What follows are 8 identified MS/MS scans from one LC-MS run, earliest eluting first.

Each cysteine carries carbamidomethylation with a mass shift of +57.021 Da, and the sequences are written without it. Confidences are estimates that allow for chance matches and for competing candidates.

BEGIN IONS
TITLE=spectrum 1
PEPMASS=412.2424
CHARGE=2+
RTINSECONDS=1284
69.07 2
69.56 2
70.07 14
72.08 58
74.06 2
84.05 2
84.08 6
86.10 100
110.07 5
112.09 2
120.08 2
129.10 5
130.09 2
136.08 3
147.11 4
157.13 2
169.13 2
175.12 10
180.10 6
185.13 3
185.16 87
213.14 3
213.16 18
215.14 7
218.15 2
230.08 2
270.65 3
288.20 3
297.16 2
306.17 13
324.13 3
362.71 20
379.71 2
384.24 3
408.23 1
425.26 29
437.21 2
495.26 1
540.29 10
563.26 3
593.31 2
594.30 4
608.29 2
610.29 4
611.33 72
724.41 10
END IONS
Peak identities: y(1) +R at 175.12, y(2) +L at 288.20, y(3) +H at 425.26, y(4) +D at 540.29, y(4)²⁺ at 270.65, y(5) +A at 611.33, y(5)²⁺ at 306.17, y(6) +I at 724.41, y(6)²⁺ at 362.71, b(2) +VI at 213.16, y(3)-NH3 at 408.23, y(5)-H2O at 593.31, y(5)-NH3 at 594.30, y(5)-H2O²⁺ at 297.16, a(2) at 185.16, ADH internal at 324.13, IADH internal at 437.21, imm V at 72.08, imm L/I at 86.10, imm H at 110.07, imm R-NH3 at 112.09
Peptide: VIADHLR (99%)
Chemical formula: C36H62N12O10
Intensity explained: 84%

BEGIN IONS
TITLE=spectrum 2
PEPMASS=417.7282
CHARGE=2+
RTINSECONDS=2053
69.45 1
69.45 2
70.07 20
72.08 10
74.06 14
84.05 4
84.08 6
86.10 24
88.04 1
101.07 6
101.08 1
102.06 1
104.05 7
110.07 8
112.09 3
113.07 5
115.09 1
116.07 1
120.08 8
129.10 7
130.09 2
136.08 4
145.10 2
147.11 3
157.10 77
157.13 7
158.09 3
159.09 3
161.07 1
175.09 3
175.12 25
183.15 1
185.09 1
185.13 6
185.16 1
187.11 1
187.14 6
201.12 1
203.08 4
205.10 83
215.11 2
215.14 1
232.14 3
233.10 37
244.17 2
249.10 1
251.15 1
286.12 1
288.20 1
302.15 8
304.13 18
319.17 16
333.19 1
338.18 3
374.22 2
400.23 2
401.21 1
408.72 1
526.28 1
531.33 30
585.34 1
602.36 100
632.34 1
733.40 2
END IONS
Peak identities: y(1) +R at 175.12, y(2) +G at 232.14, y(3) +S at 319.17, y(5) +LV at 531.33, y(6) +A at 602.36, y(7) +M at 733.40, b(2) +TM at 233.10, b(3) +A at 304.13, y(1)-NH3 at 158.09, y(2)-NH3 at 215.11, y(3)-NH3 at 302.15, y(4)-H2O at 400.23, y(4)-NH3 at 401.21, b(3)-H2O at 286.12, a(1) at 74.06, a(2) at 205.10, prec-H2O²⁺ at 408.72, AL-CO internal at 157.13, MA-CO internal at 175.09, AL internal at 185.13, VS internal at 187.11, MA internal at 203.08, imm V at 72.08, imm L/I at 86.10, imm M at 104.05, imm R-NH3 at 112.09
Peptide: TMALVSGR (99%)
Chemical formula: C34H63N11O11S
Intensity explained: 68%

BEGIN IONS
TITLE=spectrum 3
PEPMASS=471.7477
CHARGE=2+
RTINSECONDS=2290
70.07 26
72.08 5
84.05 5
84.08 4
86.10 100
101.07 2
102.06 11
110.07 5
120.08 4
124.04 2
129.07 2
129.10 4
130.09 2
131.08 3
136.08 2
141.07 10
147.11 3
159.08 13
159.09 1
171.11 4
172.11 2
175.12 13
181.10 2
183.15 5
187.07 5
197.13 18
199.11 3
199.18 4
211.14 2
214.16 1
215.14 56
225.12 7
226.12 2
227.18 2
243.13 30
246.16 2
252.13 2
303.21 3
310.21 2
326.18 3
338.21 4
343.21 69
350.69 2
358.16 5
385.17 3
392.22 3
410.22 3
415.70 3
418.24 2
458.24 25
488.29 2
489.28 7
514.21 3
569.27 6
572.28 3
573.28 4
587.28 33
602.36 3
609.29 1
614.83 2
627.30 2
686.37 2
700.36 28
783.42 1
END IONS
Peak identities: y(1) +R at 175.12, y(2) +A at 246.16, y(3) +P at 343.21, y(4) +D at 458.24, y(5) +E at 587.28, y(6) +L at 700.36, y(6)²⁺ at 350.69, b(2) +EL at 243.13, y(3)-NH3 at 326.18, y(5)-H2O at 569.27, b(2)-H2O at 225.12, b(3)-H2O at 338.21, a(1) at 102.06, a(2) at 215.14, LL-CO internal at 199.18, LL internal at 227.18, LED internal at 358.16, imm P at 70.07, imm E-H2O at 84.05, imm L/I at 86.10
Peptide: ELLEDPAR (99%)
Chemical formula: C40H67N11O15
Intensity explained: 73%

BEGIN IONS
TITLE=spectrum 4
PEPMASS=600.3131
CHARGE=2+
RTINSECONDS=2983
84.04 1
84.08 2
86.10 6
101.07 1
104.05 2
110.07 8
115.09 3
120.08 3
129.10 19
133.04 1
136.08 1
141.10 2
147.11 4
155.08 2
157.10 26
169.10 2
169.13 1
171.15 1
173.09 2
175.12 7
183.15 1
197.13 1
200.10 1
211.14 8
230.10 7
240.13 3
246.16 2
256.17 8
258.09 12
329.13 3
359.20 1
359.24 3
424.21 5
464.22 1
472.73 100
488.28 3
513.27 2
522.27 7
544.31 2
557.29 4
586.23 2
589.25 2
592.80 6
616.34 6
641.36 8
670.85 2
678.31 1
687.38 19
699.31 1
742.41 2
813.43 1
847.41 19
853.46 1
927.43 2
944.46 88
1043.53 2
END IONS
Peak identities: y(1) +R at 175.12, y(2) +A at 246.16, y(3) +L at 359.24, y(4) +E at 488.28, y(5) +Q at 616.34, y(6) +A at 687.38, y(7) +C at 847.41, y(7)²⁺ at 424.21, y(8) +P at 944.46, y(8)²⁺ at 472.73, y(9) +V at 1043.53, y(9)²⁺ at 522.27, b(2) +GV at 157.10, b(3) +V at 256.17, y(8)-NH3 at 927.43, y(8)-NH3²⁺ at 464.22, y(9)-H2O²⁺ at 513.27, a(2) at 129.10, VP-CO internal at 169.13, VP internal at 197.13, AQ internal at 200.10, PC-CO internal at 230.10, PC internal at 258.09, PCA internal at 329.13, PCAQE internal at 586.23, PCAQEL internal at 699.31, imm E-H2O at 84.04, imm L/I at 86.10, imm Q at 101.07, imm C(cam) at 133.04
Peptide: GVVPCAQELAR (99%)
Chemical formula: C50H86N16O16S
Intensity explained: 83%

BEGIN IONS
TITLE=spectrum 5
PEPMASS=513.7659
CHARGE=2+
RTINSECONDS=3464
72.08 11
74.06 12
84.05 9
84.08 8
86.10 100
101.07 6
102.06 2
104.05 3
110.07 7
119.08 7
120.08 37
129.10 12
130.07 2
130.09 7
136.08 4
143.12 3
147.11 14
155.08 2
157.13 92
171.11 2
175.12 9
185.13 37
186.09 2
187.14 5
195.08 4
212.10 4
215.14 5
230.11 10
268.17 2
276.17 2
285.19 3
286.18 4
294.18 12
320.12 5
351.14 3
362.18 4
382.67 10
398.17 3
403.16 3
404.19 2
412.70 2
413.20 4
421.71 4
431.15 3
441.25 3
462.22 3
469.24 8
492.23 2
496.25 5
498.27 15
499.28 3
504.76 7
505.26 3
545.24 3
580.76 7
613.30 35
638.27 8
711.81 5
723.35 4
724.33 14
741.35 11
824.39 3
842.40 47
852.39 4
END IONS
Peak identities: y(1) +K at 147.11, y(2) +F at 294.18, y(3) +F at 441.25, y(4) +G at 498.27, y(5) +D at 613.30, y(6) +Q at 741.35, y(7) +T at 842.40, y(7)²⁺ at 421.71, b(2) +AL at 185.13, b(3) +T at 286.18, y(1)-H2O at 129.10, y(1)-NH3 at 130.09, y(2)-H2O at 276.17, y(6)-H2O at 723.35, y(6)-NH3 at 724.33, y(6)-H2O²⁺ at 362.18, y(7)-H2O at 824.39, y(7)-H2O²⁺ at 412.70, y(7)-NH3²⁺ at 413.20, y(8)-H2O²⁺ at 469.24, b(3)-H2O at 268.17, a(2) at 157.13, prec-H2O²⁺ at 504.76, prec-NH3²⁺ at 505.26, LT-CO internal at 187.14, TQ-H2O internal at 212.10, LT internal at 215.14, TQ internal at 230.11, DGF internal at 320.12, imm T at 74.06, imm Q-NH3 at 84.05, imm K-NH3 at 84.08, imm L/I at 86.10, imm Q at 101.07, imm F at 120.08
Peptide: ALTQDGFFK (99%)
Chemical formula: C48H71N11O14
Intensity explained: 81%

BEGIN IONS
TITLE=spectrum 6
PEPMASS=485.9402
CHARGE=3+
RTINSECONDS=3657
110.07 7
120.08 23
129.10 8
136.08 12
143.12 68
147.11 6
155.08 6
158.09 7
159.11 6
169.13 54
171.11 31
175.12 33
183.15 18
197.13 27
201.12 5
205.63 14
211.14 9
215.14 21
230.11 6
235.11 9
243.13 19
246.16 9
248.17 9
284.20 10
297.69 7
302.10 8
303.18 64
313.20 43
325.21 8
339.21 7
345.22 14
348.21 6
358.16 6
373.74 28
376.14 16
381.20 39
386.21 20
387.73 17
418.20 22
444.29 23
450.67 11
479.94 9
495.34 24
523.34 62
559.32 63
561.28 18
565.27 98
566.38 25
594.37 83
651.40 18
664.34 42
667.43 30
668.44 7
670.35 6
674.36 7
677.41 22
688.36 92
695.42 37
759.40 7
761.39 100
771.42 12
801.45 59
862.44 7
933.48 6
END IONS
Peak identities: y(1) +R at 175.12, y(2) +A at 246.16, y(3) +G at 303.18, y(4) +D at 418.20, y(5) +F at 565.27, y(6) +V at 664.34, y(7) +P at 761.39, y(7)²⁺ at 381.20, y(8) +T at 862.44, y(9) +A at 933.48, b(3) +RGV at 313.20, b(4)²⁺ +P at 205.63, b(5) +I at 523.34, b(6) +A at 594.37, b(6)²⁺ at 297.69, b(7) +T at 695.42, b(7)²⁺ at 348.21, y(1)-NH3 at 158.09, b(7)-H2O at 677.41, b(7)-H2O²⁺ at 339.21, b(8)-H2O²⁺ at 387.73, a(5) at 495.34, a(6) at 566.38, a(7) at 667.43, prec-H2O³⁺ at 479.94, VP-CO internal at 169.13, PI-CO internal at 183.15, VP internal at 197.13, PI internal at 211.14, imm F at 120.08
Peptide: RGVPIATPVFDGAR (99%)
Chemical formula: C65H106N20O18
Intensity explained: 59%
Apparently also in the isolation window: GIIEDVVAR, 2+, precursor 486.28. Ions: b(2) at 171.11, b(3) at 284.20, y(3) at 345.22, y(4) at 444.29, y(5) at 559.32, y(6) at 688.36, y(7) at 801.45

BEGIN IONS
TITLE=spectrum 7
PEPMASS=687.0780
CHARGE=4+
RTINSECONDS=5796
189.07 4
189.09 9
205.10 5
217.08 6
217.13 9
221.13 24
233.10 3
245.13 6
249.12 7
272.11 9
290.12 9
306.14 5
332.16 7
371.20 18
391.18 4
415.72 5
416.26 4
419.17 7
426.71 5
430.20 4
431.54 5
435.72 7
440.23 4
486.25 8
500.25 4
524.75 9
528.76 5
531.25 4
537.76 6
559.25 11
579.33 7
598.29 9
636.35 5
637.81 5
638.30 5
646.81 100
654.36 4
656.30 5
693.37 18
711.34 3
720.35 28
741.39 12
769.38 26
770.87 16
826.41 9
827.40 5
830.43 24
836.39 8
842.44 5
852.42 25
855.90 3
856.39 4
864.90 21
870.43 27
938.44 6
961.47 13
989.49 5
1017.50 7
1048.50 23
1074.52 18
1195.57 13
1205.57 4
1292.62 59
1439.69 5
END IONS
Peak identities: y(3) +QLR at 416.26, y(4) +Y at 579.33, y(5) +N at 693.37, y(6) +H at 830.43, y(6)²⁺ at 415.72, y(7) +M at 961.47, y(8) +S at 1048.50, y(8)²⁺ at 524.75, y(9) +F at 1195.57, y(9)²⁺ at 598.29, y(10) +P at 1292.62, y(10)²⁺ at 646.81, y(10)³⁺ at 431.54, y(11) +F at 1439.69, y(11)²⁺ at 720.35, y(12)²⁺ +T at 770.87, y(13)²⁺ +M at 836.39, y(14)²⁺ +G at 864.90, y(15)²⁺ +F at 938.44, b(6) at 656.30, b(7) +L at 769.38, b(8) +T at 870.43, b(8)²⁺ at 435.72, b(9) +F at 1017.50, b(10) +G at 1074.52, b(10)²⁺ at 537.76, b(11) +M at 1205.57, y(10)-H2O²⁺ at 637.81, y(10)-NH3²⁺ at 638.30, y(11)-H2O²⁺ at 711.34, y(14)-H2O²⁺ at 855.90, y(14)-NH3²⁺ at 856.39, b(8)-H2O at 852.42, b(8)-H2O²⁺ at 426.71, b(9)-H2O²⁺ at 500.25, b(10)-H2O²⁺ at 528.76, a(7) at 741.39, a(8) at 842.44, GM internal at 189.07, FG internal at 205.10, FP-CO internal at 217.13, TF-CO internal at 221.13, MT internal at 233.10, FP internal at 245.13, TF internal at 249.12, GMT-H2O internal at 272.11, GMT internal at 290.12, TFG internal at 306.14, PFS internal at 332.16
Peptide: AEGREP[+15.9949]LTFGMTFPFSMHNYQLR (99%)
Chemical formula: C123H181N33O35S2
Intensity explained: 86%

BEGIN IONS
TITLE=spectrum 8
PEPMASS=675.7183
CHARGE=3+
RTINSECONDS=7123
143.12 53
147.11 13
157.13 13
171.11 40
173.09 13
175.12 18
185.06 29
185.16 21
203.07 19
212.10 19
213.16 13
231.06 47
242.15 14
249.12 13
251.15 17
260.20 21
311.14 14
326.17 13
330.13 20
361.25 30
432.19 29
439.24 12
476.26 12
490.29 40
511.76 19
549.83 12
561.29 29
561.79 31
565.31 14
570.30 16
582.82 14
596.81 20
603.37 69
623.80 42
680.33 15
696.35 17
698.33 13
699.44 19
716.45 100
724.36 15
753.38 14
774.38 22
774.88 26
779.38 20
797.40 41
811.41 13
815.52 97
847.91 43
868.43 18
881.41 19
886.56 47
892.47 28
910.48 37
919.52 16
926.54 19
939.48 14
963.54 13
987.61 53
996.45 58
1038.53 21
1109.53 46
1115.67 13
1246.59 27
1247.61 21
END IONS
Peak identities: y(1) +K at 147.11, y(2) +L at 260.20, y(3) +T at 361.25, y(4) +E at 490.29, y(5) +I at 603.37, y(6) +L at 716.45, y(7) +V at 815.52, y(8) +A at 886.56, y(9) +T at 987.61, y(10) +Q at 1115.67, y(18)²⁺ at 963.54, b(2) +VA at 171.11, b(6) at 565.31, b(7) +M at 696.35, b(8) +T at 797.40, b(9) +I at 910.48, b(10) +Q at 1038.53, b(11)²⁺ +T at 570.30, y(17)-NH3²⁺ at 919.52, b(9)-H2O at 892.47, b(11)-H2O²⁺ at 561.29, b(12)-H2O²⁺ at 596.81, a(2) at 143.12, TA internal at 173.09, VL-CO internal at 185.16, VL internal at 213.16, IQ internal at 242.15, LH internal at 251.15, b(11)-H2O²⁺ 13C at 561.79
Peptide: VAGSLHMTIQTAVLIETLK (99%)
Chemical formula: C90H157N23O27S
Intensity explained: 55%

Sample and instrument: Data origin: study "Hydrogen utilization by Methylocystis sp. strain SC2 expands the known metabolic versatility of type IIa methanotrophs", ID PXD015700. Species of origin: Methylocystis hydrogenophila. The study tests whether the type IIa methanotroph Methylocystis sp. strain SC2 can use hydrogen together with methane to raise biomass and protein yield. Cultures were grown at different CH4/O2 ratios with or without added H2, and their proteomes were compared by label-free proteomics. Recorded for this sample: strain: SC2; material: cells. Cleavage enzyme: trypsin. For these measurements the instrument was Q Exactive.